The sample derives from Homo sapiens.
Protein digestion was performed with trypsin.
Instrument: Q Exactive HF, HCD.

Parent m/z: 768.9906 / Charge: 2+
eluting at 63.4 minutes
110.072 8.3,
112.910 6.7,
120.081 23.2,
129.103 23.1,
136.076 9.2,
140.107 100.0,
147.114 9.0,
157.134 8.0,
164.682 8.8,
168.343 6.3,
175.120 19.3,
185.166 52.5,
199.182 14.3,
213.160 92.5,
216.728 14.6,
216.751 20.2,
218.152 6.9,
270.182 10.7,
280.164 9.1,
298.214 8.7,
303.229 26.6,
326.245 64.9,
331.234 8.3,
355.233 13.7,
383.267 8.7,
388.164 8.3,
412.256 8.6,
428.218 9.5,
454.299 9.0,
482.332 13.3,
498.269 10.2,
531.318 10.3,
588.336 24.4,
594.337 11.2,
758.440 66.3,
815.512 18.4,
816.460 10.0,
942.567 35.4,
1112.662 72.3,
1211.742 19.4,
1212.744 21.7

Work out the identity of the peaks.
129.10	y1-H2O
147.11	y1
185.17	a2
213.16	b2
218.15	y2
270.18	internal LVG
298.21	internal LK(+56.03)
326.25	b3
331.23	y3
355.23	internal GLK(+56.03)
383.27	internal LLVG
412.26	internal GLK(+56.03)G
482.33	b5
531.32	y5
588.34	y6
758.44	y8
942.57	y9
1112.66	y11
1211.74	y12
1212.74	y12 isotope

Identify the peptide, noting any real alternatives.
VLLVGLK(+56.03)GLGAEIAK
Estimated confidence: highly likely

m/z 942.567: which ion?
The ion at m/z 942.567 is y9, corresponding to the last 9 residues (KGLGAEIAK), charge 1+.